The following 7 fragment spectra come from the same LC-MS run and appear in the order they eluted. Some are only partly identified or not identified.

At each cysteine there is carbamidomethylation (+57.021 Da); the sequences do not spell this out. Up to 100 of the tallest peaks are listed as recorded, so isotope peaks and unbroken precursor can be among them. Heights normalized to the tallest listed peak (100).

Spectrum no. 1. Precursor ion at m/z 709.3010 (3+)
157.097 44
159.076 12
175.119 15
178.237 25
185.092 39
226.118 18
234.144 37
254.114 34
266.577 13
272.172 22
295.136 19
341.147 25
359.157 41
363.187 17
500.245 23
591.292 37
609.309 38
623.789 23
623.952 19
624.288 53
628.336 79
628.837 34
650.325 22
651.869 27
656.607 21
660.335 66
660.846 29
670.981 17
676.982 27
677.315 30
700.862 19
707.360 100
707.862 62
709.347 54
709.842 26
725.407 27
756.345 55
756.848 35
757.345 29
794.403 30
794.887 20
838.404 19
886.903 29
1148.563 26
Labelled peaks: b_2+ = 159.076, y_2+ = 234.144, internal-PSSS = 359.157, y_3+ = 363.187, y_4+ = 500.245, y_5+ = 628.336, y_17+++ = 656.607, y_13-H3PO4++ = 756.345, y_13-H3PO4++ iso1 = 756.848, y_13-H3PO4++ iso2 = 757.345, y_7-H3PO4+ = 794.403, y_16-H3PO4++ = 886.903, y_10-H3PO4+ = 1148.563
Interpretation: GTPSSSPVS(+79.97)PQES(+79.97)PKHESK (0.95)
Intensity explained: 30%
Organism: Mus musculus

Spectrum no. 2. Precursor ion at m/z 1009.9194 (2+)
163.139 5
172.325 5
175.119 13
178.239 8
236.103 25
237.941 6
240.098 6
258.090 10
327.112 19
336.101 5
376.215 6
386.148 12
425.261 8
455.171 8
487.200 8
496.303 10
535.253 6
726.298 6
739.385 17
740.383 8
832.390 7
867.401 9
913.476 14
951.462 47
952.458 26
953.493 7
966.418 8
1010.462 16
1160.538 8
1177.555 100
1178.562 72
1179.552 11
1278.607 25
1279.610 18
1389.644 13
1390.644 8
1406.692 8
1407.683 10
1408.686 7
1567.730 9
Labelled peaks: y_1+ = 175.119, internal-PC = 258.090, internal-PCQ = 386.148, y_3+ = 425.261, internal-PCQT = 487.200, y_4+ = 496.303, y_6+ = 739.385, y_6+ iso1 = 740.383, y_14++ = 832.390, y_8+ = 951.462, y_8+ iso1 = 952.458, y_16++ = 966.418, y_10-NH3+ = 1160.538, y_10+ = 1177.555, y_10+ iso1 = 1178.562, y_11+ = 1278.607, y_11+ iso1 = 1279.610, y_12-NH3+ = 1389.644, y_12-NH3+ iso1 = 1390.644, y_12+ = 1406.692, y_12+ iso1 = 1407.683, y_12+ iso2 = 1408.686
Interpretation: STS(+79.97)PCQTPEPDNEAHIR (0.75); else S(+79.97)TSPCQTPEPDNEAHIR (0.15); else ST(+79.97)SPCQTPEPDNEAHIR (0.10)
Organism: Mus musculus

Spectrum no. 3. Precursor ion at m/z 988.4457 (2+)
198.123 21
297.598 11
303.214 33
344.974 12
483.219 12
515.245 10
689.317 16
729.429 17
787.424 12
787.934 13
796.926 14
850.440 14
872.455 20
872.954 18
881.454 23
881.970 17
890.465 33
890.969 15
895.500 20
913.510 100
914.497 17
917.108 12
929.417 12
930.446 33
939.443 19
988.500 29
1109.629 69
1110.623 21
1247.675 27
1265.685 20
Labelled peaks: y_2+ = 303.214, b_5-H3PO4+ = 515.245, y_6+ = 729.429, y_8-H2O+ = 895.500, y_8+ = 913.510, y_16-NH3++ = 929.417, prec-H3PO4++ = 939.443, y_10+ = 1109.629, y_12-H3PO4+ = 1265.685
Interpretation: TS(+79.97)SKESS(+79.97)PVPSPTLDRK (0.35); else TSS(+79.97)KESS(+79.97)PVPSPTLDRK (0.30); else T(+79.97)SSKESS(+79.97)PVPSPTLDRK (0.15)

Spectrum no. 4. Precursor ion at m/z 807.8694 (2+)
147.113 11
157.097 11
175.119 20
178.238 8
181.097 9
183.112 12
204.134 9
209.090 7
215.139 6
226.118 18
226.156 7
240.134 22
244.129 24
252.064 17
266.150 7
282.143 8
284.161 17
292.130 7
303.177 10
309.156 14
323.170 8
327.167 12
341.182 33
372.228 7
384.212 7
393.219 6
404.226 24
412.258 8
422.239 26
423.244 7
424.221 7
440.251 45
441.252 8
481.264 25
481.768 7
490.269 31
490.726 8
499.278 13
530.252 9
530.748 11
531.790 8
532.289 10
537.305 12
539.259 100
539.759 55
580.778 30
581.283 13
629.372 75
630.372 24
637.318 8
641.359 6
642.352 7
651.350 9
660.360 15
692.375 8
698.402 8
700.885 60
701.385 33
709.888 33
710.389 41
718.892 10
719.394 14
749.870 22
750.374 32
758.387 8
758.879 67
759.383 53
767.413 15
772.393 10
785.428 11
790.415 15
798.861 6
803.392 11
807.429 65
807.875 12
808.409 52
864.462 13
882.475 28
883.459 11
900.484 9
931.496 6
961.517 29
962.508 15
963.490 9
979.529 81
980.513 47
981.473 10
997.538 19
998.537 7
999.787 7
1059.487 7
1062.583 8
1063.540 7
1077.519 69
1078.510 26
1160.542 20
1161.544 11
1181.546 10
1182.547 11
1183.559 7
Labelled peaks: b_2+ = 157.097, y_1+ = 175.119, b_3-H2O+ = 226.118, internal-PK = 226.156, b_3+ = 244.129, internal-PPS = 282.143, y_2+ = 303.177, y_7-H3PO4++ = 393.219, y_3+ = 404.226, b_5-H3PO4+ = 440.251, b_5-H3PO4+ iso1 = 441.252, y_9-H3PO4++ = 490.269, y_8++ = 490.726, y_9-H2O++ = 530.252, y_9-NH3++ = 530.748, b_6-H3PO4+ = 537.305, y_9++ = 539.259, y_9++ iso1 = 539.759, y_10-H3PO4++ = 580.778, y_10-H3PO4++ iso1 = 581.283, y_5+ = 629.372, y_5+ iso1 = 630.372, y_11-H3PO4++ = 637.318, y_6-H3PO4+ = 698.402, prec-H3PO4++ = 758.879, prec-H3PO4++ iso1 = 759.383, y_7-H3PO4+ = 785.428, prec-H2O++ = 798.861, y_8-H3PO4+ = 882.475, y_9-H3PO4+ = 979.529, y_9-H2O+ = 1059.487, y_9+ = 1077.519, y_10-H3PO4+ = 1160.542, y_10-H3PO4+ iso1 = 1161.544
Interpretation: VGSLT(+79.97)PPSS(+79.97)PKTQR (0.95); else VGSLT(+79.97)PPS(+79.97)SPKTQR (0.05)
Intensity explained: 47%
Organism: Mus musculus

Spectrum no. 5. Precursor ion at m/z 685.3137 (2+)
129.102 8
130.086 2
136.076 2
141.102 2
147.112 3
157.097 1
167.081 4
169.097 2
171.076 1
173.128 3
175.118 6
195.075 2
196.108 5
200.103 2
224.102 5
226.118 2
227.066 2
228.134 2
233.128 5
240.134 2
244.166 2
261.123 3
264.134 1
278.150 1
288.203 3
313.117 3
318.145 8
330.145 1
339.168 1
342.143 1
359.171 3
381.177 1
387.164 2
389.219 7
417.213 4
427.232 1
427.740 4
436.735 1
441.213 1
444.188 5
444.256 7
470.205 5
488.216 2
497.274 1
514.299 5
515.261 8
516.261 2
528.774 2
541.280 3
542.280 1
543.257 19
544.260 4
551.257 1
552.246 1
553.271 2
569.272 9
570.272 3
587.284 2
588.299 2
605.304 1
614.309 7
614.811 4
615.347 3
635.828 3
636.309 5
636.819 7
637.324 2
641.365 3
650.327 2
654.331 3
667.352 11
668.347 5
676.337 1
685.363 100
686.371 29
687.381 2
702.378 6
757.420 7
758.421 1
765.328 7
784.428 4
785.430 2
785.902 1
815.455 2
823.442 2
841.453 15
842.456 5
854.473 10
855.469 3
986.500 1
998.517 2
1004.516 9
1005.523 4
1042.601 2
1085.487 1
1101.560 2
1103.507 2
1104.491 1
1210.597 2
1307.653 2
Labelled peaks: imm(Y) = 136.076, b_2-H3PO4+ = 171.076, y_1+ = 175.118, internal-PYG = 318.145, internal-PGSP = 339.168, internal-PYGV = 417.213, y_4-NH3+ = 427.232, y_4+ = 444.256, b_5-H3PO4+ = 488.216, b_6-H3PO4+ = 587.284, y_6+ = 588.299, prec-H3PO4++ = 636.309, y_7-H2O+ = 667.352, y_8+ = 784.428, y_8+ iso1 = 785.430, y_9-H2O+ = 823.442, y_9+ = 841.453, y_9+ iso1 = 842.456, y_10-H2O+ = 986.500, y_10+ = 1004.516, y_10+ iso1 = 1005.523, y_11+ = 1101.560
Interpretation: TS(+79.97)PYGVPGSPATR (0.80); else T(+79.97)SPYGVPGSPATR (0.15)
Organism: Mus musculus

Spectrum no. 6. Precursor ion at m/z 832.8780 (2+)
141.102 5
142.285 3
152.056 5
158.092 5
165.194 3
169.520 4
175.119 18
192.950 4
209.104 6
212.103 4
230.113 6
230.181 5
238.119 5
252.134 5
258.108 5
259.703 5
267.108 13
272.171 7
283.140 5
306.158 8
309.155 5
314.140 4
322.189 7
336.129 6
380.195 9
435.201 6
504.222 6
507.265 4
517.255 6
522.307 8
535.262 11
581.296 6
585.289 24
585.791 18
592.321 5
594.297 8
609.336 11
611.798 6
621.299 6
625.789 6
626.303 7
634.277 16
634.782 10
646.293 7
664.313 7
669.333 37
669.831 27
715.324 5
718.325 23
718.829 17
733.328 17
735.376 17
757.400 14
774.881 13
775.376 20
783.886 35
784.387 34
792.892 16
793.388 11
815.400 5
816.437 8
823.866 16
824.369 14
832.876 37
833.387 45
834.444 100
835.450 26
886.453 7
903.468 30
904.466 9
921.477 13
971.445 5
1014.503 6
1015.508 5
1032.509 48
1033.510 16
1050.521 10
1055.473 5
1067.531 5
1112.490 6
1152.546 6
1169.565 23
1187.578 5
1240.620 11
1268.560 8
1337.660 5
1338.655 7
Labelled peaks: y_1-NH3+ = 158.092, y_1+ = 175.119, internal-AH = 209.104, b_3-H2O+ = 212.103, b_3+ = 230.113, internal-HE = 267.108, internal-PAH = 306.158, b_4-H2O+ = 309.155, y_2+ = 322.189, b_5-H2O+ = 380.195, internal-PAHE = 435.201, a_6+ = 507.265, b_6-H2O+ = 517.255, y_4+ = 522.307, b_6+ = 535.262, y_10-H3PO4++ = 585.289, y_10-H3PO4++ iso1 = 585.791, y_5+ = 609.336, y_10++ = 634.277, y_10++ iso1 = 634.782, b_7-H2O+ = 646.293, b_7+ = 664.313, y_12-H3PO4++ = 669.333, y_12-H3PO4++ iso1 = 669.831, y_12++ = 718.325, y_12++ iso1 = 718.829, b_8-H3PO4+ = 733.328, prec-H3PO4++ = 783.886, prec-H3PO4++ iso1 = 784.387, y_7-H2O+ = 816.437, prec-H2O++ = 823.866, prec-H2O++ iso1 = 824.369, prec++ = 832.876, y_8-H3PO4+ = 903.468, y_8-H3PO4+ iso1 = 904.466, y_9-H3PO4+ = 1032.509, y_9-H3PO4+ iso1 = 1033.510, y_9-H2O+ = 1112.490, y_10-H3PO4+ = 1169.565, y_11-H3PO4+ = 1240.620, y_12-H3PO4+ = 1337.660, y_12-H3PO4+ iso1 = 1338.655
Interpretation: AGTPAHES(+79.97)PQSSIFR (0.95); else AGTPAHESPQS(+79.97)SIFR (0.05)
Intensity explained: 57%

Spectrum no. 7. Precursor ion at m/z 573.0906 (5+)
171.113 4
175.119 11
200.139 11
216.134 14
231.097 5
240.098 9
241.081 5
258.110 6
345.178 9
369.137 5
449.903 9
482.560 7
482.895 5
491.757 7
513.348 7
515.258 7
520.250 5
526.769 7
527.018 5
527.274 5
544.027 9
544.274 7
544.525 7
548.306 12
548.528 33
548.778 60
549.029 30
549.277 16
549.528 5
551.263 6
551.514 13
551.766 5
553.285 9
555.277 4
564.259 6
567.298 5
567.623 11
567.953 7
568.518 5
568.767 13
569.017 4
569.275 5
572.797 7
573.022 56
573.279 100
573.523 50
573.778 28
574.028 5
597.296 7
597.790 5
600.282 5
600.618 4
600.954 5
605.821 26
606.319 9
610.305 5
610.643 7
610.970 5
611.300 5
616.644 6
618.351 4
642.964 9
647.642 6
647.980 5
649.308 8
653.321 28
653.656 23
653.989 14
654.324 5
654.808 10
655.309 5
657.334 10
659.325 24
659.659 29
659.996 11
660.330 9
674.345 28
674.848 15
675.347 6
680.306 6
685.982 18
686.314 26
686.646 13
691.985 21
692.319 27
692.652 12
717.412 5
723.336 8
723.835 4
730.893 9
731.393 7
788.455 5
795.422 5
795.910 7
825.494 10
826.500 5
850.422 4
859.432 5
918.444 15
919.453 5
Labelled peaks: y_3-NH3++ = 200.139, b_2+ = 216.134, y_4+ = 513.348, y_7+ = 825.494, y_7+ iso1 = 826.500, b_8+ = 850.422
Interpretation: KSVYGVTDETQSQS(+79.97)PVHIPSQPIRK (0.45); else KSVYGVTDETQS(+79.97)QSPVHIPSQPIRK (0.25); else KSVYGVTDET(+79.97)QSQSPVHIPSQPIRK (0.15)
Organism: Mus musculus

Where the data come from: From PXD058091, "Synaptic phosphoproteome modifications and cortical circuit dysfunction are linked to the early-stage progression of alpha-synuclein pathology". This sample is of Mus musculus origin. Sample details: strain: C57; material: sensorimotor cortex homogenate; treatment: alpha-synuclein preformed fibrils; time: 3 months post-injection; extract: phosphopeptide enrichment (PolyMAC). Proteins were proteolysed with trypsin. The spectra come from Orbitrap Fusion Lumos, and fragmentation was by HCD.